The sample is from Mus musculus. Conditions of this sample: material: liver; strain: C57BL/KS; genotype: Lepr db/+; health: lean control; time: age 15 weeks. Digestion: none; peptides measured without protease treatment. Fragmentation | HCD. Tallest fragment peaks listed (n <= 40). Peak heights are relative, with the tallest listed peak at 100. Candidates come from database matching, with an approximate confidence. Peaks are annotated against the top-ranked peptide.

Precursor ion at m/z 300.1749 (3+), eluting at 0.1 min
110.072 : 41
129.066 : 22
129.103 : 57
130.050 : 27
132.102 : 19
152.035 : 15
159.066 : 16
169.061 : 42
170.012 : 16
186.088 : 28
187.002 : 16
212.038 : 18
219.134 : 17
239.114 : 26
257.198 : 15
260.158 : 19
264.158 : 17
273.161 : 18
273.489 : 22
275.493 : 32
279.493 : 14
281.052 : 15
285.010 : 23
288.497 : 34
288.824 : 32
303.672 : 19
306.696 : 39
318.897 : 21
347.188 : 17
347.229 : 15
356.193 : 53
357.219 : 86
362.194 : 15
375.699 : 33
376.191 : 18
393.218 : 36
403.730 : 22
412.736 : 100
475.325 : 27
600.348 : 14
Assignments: y1+ at 132.10; y2+ at 219.13; y3+ at 347.23; y4+ at 475.33; y5++ at 306.70; y6++ at 357.22; b2+ at 186.09; y7-NH3++ at 412.74; b2-NH3+ at 169.06; b7-NH3++ at 375.70; int TH at 239.11; int KK at 257.20; immonium H at 110.07
Match: GQTHKKSL
Estimated confidence: 99%
Could also be: -
Chemical formula: C38H67N13O12; Mass error: -0.4 ppm; Share of listed intensity explained: 44%; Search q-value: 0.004; Protein match: Glucose-6-phosphatase catalytic subunit 1 (G6pc1, P35576); Protein's organism: Mus musculus